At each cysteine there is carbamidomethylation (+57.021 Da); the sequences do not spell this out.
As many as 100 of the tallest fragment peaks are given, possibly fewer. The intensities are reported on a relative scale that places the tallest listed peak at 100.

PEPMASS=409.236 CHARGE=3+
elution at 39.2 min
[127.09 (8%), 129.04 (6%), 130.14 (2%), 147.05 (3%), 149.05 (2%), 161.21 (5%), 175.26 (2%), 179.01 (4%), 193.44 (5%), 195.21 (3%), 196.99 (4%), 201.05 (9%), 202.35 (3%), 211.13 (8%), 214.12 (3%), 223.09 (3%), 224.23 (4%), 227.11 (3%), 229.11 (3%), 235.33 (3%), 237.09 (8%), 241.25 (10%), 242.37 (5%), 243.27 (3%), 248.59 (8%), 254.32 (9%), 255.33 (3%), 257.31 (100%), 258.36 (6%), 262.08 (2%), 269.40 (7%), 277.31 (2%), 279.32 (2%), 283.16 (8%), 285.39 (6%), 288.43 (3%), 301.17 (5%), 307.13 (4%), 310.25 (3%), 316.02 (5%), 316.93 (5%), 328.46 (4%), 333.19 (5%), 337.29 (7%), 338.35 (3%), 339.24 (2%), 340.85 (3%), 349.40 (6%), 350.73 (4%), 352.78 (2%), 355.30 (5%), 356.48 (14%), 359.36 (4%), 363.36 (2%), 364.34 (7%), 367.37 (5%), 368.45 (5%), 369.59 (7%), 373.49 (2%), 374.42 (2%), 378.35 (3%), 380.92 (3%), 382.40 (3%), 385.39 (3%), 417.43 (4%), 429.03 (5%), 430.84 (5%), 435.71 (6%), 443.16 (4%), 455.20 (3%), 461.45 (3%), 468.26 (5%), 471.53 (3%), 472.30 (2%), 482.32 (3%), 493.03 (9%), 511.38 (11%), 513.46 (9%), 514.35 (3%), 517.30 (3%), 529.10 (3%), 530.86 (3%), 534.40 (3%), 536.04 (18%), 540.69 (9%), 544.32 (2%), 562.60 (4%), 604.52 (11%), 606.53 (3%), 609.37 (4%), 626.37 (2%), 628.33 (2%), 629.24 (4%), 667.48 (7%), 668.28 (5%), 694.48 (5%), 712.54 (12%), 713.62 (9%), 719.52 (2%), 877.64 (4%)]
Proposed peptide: QQQEKARLPK [0.35]; alternatively NKLLQCLHAK at M+1 [0.20]; alternatively anything else [0.45]
Precursor neutral mass: 1224.686 Da
Annotation for the first candidate: {"257.31": "b2", "712.54": "y6", "513.46": "y4", "540.69": "b9^2 or y9-H2O^2", "385.39": "b3"}

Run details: The material is from Sus scrofa domesticus. Sample conditions: strain: Pietrain; material: epididymal spermatozoa; health: mature fertile; fraction: gel band 19; extract: SDS extraction, SDS-PAGE in-gel tryptic digest. Proteins were cut into peptides with trypsin. The peptide ions were fragmented by CID; the mass spectrometer was LTQ Orbitrap Velos. The fragment scans are low resolution (about ±0.5 m/z).